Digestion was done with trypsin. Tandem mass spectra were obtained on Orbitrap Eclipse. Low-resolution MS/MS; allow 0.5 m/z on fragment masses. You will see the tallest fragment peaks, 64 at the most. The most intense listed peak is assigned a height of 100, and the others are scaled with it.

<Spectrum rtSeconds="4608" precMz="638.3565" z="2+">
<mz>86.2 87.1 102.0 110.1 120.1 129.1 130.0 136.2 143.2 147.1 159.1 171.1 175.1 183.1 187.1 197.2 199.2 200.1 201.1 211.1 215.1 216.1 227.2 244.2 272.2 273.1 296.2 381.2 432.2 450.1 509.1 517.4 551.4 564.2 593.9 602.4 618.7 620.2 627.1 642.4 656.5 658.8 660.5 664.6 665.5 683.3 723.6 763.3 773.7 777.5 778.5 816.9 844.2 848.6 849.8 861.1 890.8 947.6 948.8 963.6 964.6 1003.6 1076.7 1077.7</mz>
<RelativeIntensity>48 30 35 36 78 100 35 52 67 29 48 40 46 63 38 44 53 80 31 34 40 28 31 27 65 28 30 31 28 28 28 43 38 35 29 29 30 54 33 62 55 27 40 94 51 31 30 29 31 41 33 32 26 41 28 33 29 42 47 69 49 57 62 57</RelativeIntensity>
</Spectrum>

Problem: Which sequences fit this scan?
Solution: AQLDALLTFQR
P(correct): 0.99

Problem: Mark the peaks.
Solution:
175.1: y1+
450.1: y3+
551.4: y4+
664.6: y5+
777.5: y6+
848.6: y7+
963.6: y8+
1076.7: y9+
200.1: b2+
432.2: y3-H2O+
593.9: y10-H2O++
183.1: b2-NH3+
86.2: Imm-L/I
120.1: Imm-F
665.5: y5+ 13C
964.6: y8+ 13C

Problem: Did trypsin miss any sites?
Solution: There are none.

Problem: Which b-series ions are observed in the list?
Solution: b2.

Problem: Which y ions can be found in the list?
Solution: y1, y3, y4, y5, y6, y7, y8 and y9.

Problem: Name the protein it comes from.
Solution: Uncharacterized protein (TGME49_269290, S8GIN8), residues 197 to 207.